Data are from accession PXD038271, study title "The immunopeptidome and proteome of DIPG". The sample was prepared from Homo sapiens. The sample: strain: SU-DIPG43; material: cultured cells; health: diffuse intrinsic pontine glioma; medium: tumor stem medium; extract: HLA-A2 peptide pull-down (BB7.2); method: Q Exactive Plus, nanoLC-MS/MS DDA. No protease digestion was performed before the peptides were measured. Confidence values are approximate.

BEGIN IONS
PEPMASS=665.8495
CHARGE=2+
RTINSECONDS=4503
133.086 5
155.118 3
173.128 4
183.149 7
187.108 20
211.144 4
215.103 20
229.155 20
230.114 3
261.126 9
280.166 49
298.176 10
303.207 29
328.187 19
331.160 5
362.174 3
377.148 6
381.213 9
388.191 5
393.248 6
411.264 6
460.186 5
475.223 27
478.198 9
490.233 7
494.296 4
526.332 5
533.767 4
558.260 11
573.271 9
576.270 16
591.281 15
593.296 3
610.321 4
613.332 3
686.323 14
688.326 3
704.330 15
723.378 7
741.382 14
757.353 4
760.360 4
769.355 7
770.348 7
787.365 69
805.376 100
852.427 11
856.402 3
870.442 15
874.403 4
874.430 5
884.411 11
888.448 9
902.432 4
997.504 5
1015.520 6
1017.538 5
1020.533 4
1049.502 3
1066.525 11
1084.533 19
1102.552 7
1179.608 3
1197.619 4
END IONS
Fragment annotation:
211.144  y2-H2O
229.155  y2
230.114  internal-TQ
298.176  y3-H2O
328.187  b3
331.160  internal-TQT
377.148  internal-M[+15.9949]TQ
411.264  y4-H2O
475.223  b4
478.198  internal-M[+15.9949]TQT
558.260  b5-H2O
576.270  b5
686.323  b6-H2O
704.330  b6
741.382  b7-CH4SO
787.365  b7-H2O
805.376  b7
874.430  a8
884.411  b8-H2O
902.432  b8
997.504  b9-H2O
1015.520  b9
1084.533  b10-H2O
1102.552  b10
1197.619  b11-H2O
Call: DIVM[+15.9949]TQTPLSLP (confidence 98%)
Elemental formula: C58H99N13O20S; Theoretical neutral mass: 1329.6850 Da; Explained intensity: 56%; Backbone bonds with an ion: 8 of 11; Species: Homo sapiens; Observed mass: 1329.684 Da; Order taken from the database: D1-V3, L11-P12